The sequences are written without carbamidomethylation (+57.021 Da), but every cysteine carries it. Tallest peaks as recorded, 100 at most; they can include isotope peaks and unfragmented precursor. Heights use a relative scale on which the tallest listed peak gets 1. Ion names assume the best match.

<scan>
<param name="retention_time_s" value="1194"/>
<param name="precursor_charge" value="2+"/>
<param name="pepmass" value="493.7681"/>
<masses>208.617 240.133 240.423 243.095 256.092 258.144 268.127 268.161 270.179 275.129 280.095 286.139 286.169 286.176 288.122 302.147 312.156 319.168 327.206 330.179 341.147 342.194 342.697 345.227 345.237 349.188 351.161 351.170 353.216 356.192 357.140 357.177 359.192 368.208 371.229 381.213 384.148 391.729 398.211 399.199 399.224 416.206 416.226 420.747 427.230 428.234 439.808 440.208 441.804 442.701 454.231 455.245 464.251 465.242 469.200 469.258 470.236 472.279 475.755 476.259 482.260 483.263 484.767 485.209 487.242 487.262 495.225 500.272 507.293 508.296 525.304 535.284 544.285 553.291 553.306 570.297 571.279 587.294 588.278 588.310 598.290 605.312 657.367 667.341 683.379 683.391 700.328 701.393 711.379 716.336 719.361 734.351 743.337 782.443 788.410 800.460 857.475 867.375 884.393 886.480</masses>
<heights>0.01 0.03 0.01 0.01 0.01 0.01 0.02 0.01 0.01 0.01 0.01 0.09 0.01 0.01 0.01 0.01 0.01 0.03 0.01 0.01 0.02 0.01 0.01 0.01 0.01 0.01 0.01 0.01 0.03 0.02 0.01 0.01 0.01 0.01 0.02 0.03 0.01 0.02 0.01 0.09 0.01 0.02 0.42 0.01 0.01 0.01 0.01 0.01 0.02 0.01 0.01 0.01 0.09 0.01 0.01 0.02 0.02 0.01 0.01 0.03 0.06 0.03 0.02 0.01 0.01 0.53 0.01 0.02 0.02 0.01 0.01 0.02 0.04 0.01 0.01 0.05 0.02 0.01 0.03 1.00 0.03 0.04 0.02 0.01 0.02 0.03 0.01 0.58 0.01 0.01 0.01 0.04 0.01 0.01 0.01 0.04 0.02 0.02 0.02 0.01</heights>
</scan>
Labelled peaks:
319.168	y3
416.226	y4
487.262	y5
588.310	y6
701.393	y7
800.460	y8
857.475	y9
286.139	b3
399.224	b4
500.272	b5
302.147	y3-NH3
398.211	y4-H2O
399.199	y4-NH3
469.258	y5-H2O
470.236	y5-NH3
570.297	y6-H2O
571.279	y6-NH3
683.379	y7-H2O
342.194	y7-H2O++
782.443	y8-H2O
391.729	y8-H2O++
268.127	b3-H2O
381.213	b4-H2O
482.260	b5-H2O
553.291	b6-H2O
258.144	a3
371.229	a4
472.279	a5
484.767	parent-H2O++
270.179	internal GVL
286.176	internal LTA
357.177	internal TAPS
483.263	b5-H2O iso1
Match: EGVLTAPSGR, probability 99%
Modifications: none; Theoretical neutral mass: 985.5193 Da; Mass error: +2.4 ppm; Intensity explained: 76%; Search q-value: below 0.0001; Observed mass: 985.522 Da; Residues the ladder does not order: S8-R10

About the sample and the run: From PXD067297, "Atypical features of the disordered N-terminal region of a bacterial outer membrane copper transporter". The material is from Caulobacter vibrioides NA1000. Experimental condition: strain: NA1000; medium: PYE. Digest: trypsin. Analysis was carried out on timsTOF Pro.